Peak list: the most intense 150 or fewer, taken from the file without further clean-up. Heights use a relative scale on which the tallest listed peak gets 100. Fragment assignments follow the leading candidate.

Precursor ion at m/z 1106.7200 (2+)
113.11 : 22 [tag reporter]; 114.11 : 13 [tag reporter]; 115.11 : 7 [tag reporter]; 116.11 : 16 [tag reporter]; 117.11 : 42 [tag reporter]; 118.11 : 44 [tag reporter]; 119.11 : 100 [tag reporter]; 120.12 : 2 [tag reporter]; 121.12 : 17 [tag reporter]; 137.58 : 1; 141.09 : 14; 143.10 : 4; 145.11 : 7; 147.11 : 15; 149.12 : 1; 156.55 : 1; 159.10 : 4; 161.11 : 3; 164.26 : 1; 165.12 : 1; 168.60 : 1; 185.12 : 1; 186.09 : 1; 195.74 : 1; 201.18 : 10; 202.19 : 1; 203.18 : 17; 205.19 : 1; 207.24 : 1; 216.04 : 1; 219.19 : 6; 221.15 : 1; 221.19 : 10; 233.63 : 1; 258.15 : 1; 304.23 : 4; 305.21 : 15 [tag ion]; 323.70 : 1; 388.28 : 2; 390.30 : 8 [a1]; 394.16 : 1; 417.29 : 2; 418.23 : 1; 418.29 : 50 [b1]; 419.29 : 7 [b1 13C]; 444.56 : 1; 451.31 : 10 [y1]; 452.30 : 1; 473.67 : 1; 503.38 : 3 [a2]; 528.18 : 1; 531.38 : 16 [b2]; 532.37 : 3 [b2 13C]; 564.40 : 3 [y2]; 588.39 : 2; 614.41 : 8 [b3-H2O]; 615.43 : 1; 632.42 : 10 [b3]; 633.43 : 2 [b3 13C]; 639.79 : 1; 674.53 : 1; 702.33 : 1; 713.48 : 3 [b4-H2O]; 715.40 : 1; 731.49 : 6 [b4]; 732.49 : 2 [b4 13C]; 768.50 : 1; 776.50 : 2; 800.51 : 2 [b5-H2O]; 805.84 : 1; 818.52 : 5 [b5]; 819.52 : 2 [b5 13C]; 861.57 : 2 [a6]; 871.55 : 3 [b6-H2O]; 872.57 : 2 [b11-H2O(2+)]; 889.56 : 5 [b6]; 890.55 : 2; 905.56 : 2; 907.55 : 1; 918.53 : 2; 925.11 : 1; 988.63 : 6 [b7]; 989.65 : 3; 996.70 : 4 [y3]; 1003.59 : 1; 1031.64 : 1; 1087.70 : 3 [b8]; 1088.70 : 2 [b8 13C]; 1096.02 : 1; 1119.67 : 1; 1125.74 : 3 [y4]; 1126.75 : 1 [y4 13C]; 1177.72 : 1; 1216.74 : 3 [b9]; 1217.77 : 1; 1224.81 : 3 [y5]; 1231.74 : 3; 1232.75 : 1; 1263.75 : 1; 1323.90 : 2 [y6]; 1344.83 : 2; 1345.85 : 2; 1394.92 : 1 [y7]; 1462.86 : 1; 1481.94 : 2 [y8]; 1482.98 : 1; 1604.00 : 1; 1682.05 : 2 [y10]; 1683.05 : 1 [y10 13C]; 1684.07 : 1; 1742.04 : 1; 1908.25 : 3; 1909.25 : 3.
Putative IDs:
  [iTRAQ8plex]-LITVSAVVEK[iTRAQ8plex]LK[iTRAQ8plex] - high
Calculated mass: 2211.4334 Da | Matched intensity: 73% | Bonds covered: 11 of 11 | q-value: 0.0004 | Protein match: 40S ribosomal protein S25 (PTTT1_LOCUS7394, A0A8J9X164) | Organism: Phaeodactylum tricornutum | Observed mass: 2211.425 Da | Stretches of unproven order: none

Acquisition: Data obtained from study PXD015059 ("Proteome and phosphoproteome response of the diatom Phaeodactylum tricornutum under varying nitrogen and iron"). Sample origin: Phaeodactylum tricornutum. Sample details: material: cells. Proteins were cut into peptides with trypsin. Instrument: LTQ Orbitrap Velos.